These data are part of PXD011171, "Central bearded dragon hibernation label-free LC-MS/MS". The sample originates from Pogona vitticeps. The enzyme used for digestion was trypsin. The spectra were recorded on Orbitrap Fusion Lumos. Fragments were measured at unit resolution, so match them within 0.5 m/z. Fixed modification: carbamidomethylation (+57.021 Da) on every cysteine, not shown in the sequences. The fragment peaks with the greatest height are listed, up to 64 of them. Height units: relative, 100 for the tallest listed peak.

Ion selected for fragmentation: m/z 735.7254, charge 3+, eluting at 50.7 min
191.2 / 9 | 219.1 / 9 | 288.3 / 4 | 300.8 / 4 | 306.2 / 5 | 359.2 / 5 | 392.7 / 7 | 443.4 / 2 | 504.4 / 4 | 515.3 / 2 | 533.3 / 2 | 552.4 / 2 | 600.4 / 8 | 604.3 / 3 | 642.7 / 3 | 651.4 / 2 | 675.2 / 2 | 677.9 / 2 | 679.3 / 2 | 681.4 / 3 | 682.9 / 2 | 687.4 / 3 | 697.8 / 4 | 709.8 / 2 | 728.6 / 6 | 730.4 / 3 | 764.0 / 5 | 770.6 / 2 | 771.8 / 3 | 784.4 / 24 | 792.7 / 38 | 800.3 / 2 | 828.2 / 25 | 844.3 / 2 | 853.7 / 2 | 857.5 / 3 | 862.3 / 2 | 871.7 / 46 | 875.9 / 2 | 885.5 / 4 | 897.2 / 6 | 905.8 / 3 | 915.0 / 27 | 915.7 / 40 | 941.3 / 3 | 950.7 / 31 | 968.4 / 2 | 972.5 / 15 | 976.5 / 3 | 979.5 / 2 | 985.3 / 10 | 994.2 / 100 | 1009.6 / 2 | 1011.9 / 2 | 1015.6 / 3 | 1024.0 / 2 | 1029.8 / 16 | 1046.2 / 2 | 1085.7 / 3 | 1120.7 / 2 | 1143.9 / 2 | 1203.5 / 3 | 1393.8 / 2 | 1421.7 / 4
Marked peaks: 191.2 a2; 219.1 b2; 288.3 y2; 300.8 y6^2+; 306.2 b3; 359.2 b4-H2O; 392.7 y8^2+; 504.4 b11^2+; 600.4 y6; 604.3 b7-H2O; 677.9 y13^2+; 687.4 y7; 728.6 y14^2+; 764.0 y15^2+; 784.4 y8; 792.7 y16^2+; 828.2 y17^2+; 871.7 y18^2+; 885.5 y9; 915.0 y19^2+; 950.7 y20^2+; 972.5 y10; 985.3 y21-H2O^2+; 994.2 y21^2+; 1029.8 y22^2+; 1085.7 y11; 1120.7 b12; 1421.7 b15
Proposed peptide: FASASSAGATRLLSTPSPGASLR (99%)
Mods: none
Formula: C94H157N29O32
Calculated mass: 2204.1549 Da
Source protein: Peripherin isoform X1 (PRPH, A0ABM5FNU1)
Residues: 31-53
Taxon: Pogona vitticeps
Stretches of unproven order: P18-S21, L22-R23